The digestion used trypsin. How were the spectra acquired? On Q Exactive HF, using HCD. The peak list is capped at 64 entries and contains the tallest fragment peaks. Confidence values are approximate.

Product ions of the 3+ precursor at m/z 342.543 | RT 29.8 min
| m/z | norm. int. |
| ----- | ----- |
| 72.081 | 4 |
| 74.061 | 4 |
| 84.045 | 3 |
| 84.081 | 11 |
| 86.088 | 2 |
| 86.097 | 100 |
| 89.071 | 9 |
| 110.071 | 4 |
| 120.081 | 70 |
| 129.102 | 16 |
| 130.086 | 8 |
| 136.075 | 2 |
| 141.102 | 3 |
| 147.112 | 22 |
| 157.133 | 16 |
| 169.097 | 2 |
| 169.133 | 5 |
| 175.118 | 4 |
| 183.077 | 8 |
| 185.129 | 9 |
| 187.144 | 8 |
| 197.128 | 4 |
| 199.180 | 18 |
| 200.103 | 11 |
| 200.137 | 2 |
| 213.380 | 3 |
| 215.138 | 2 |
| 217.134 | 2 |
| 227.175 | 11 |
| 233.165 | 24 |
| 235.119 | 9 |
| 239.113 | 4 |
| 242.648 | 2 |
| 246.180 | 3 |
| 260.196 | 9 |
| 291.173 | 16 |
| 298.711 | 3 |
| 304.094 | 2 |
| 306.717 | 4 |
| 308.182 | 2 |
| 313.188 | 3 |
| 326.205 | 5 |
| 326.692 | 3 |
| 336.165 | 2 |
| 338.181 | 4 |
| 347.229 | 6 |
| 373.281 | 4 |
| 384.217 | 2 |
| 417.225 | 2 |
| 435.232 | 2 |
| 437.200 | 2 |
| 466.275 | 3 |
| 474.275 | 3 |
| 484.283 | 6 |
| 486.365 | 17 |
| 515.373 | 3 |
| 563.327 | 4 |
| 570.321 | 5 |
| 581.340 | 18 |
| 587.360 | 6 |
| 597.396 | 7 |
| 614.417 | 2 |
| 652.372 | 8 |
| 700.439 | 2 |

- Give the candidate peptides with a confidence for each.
  1. FIIAPHTVK 0.99

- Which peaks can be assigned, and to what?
  86.10 (immonium L/I); 120.08 (immonium F); 233.17 (a2); 147.11 (y1); 199.18 (II-CO internal); 581.34 (y5); 291.17 (y5++); 129.10 (y1-H2O); 157.13 (IA-CO internal); 84.08 (immonium K-NH3); 227.18 (II internal); 185.13 (IA internal); 235.12 (PH internal); 652.37 (y6); 130.09 (y1-NH3); 484.28 (y4); 347.23 (y3); 74.06 (y1++); 110.07 (immonium H); 239.11 (HT internal); 338.18 (HTV internal); 563.33 (y5-H2O); 72.08 (immonium V); 141.10 (AP-CO internal); 466.28 (y4-H2O); 246.18 (y2); 326.69 (y6++); 336.17 (PHT internal); 435.23 (PHTV internal); 242.65 (y4++); 169.10 (AP internal)

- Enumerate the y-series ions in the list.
  y1, y2, y3, y4, y5 and y6.

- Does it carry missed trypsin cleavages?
  Missed sites: 0.